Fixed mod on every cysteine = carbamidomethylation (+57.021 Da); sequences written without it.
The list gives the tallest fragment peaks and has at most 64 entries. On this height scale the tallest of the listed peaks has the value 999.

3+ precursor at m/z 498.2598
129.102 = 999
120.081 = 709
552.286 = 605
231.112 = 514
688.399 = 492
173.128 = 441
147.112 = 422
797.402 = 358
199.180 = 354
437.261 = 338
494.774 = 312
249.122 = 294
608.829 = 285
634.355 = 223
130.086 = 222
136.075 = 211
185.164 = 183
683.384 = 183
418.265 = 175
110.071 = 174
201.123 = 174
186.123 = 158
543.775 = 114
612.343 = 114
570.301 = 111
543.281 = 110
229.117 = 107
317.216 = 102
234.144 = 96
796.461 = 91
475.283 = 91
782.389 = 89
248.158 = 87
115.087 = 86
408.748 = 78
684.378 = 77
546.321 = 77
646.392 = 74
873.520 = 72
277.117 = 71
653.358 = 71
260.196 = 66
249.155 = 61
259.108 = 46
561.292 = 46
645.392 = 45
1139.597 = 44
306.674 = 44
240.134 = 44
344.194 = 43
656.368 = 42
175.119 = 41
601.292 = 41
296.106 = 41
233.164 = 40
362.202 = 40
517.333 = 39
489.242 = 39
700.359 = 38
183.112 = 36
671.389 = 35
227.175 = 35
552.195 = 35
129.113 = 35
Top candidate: EFLDDGKGNVTGIK
How sure: secure, 99%
Precursor mass error: +0.4 ppm
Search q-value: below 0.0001
Matched peaks: 120.081 (F immonium) | 129.102 (y(1)-H2O) | 130.086 (y(1)-NH3) | 147.112 (y(1)) | 186.123 (int. GK) | 201.123 (y(4)-NH3²⁺) | 229.117 (int. LD) | 249.122 (a(2)) | 259.108 (b(2)-H2O) | 260.196 (y(2)) | 277.117 (b(2)) | 317.216 (y(3)) | 408.748 (y(8)²⁺) | 418.265 (y(4)) | 437.261 (y(9)²⁺) | 494.774 (y(10)²⁺) | 517.333 (y(5)) | 543.281 (y(11)-H2O²⁺) | 543.775 (y(11)-NH3²⁺) | 552.286 (y(11)²⁺) | 608.829 (y(12)²⁺) | 688.399 (y(7)) | 873.520 (y(9))
Likely also present: LLKEDVLAHIQSK, charge 3, m/z 498.63; its peaks: 227.175 (b(2)) | 234.144 (y(2)) | 362.202 (y(3)) | 475.283 (y(4)) | 612.343 (y(5)) | 683.384 (y(6)) | 796.461 (y(7)) | 1139.597 (y(10))

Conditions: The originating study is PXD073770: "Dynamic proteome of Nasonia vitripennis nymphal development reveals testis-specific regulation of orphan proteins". The sample was taken from Nasonia vitripennis. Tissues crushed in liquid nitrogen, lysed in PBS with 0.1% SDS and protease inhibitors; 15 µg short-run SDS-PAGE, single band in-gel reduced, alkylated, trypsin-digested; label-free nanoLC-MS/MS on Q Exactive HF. Proteolysis was carried out with trypsin. The mass spectrometer was Q Exactive HF.